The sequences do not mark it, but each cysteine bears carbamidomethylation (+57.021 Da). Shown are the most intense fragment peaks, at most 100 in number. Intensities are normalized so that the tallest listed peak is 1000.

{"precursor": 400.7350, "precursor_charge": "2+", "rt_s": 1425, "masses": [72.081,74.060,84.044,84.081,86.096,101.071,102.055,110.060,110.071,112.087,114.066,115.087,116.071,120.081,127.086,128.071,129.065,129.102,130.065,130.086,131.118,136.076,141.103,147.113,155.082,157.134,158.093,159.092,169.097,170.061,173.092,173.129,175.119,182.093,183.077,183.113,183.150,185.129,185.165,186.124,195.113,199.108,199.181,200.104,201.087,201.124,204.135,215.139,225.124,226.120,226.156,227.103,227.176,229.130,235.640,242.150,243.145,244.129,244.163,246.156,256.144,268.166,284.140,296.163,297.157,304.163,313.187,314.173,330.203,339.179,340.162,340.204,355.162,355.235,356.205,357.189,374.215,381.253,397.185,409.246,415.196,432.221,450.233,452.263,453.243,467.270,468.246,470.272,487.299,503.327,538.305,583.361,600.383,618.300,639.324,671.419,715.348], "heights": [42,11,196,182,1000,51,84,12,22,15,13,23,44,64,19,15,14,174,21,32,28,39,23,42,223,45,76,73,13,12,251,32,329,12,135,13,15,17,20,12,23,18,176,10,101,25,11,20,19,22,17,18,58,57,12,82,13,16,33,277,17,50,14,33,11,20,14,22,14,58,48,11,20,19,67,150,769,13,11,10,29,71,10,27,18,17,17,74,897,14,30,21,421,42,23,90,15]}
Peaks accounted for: 175.119 = y1, 246.156 = y2, 374.215 = y3, 487.299 = y4, 600.383 = y5, 671.419 = y6, 201.087 = b2, 314.173 = b3, 158.093 = y1-NH3, 229.130 = y2-NH3, 356.205 = y3-H2O, 357.189 = y3-NH3, 470.272 = y4-NH3, 235.640 = y4-NH3++, 583.361 = y5-NH3, 183.077 = b2-H2O, 296.163 = b3-H2O, 409.246 = b4-H2O, 102.055 = a1, 173.092 = a2, 157.134 = internal-AL-CO, 185.129 = internal-AL, 199.181 = internal-LL-CO, 200.104 = internal-QA, 227.176 = internal-LL, 242.150 = internal-LQ, 313.187 = internal-LQA, 355.235 = internal-LLQ, 84.044 = imm E-H2O, 86.096 = imm L/I, 101.071 = imm Q, 112.087 = imm R-NH3
Peptide call: EALLQAR (confidence 99%)
Theoretical neutral mass: 799.4552 Da | Error: +0.3 ppm | Precursor neutral mass: 799.455 Da

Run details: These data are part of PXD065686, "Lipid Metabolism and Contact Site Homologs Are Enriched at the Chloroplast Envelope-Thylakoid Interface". Sampled organism(s): Lathyrus oleraceus. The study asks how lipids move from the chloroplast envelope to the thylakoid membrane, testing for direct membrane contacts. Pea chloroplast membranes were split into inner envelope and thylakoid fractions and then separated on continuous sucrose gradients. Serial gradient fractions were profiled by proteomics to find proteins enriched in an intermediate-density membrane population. Digestion enzyme: trypsin. Instrument | Orbitrap Eclipse.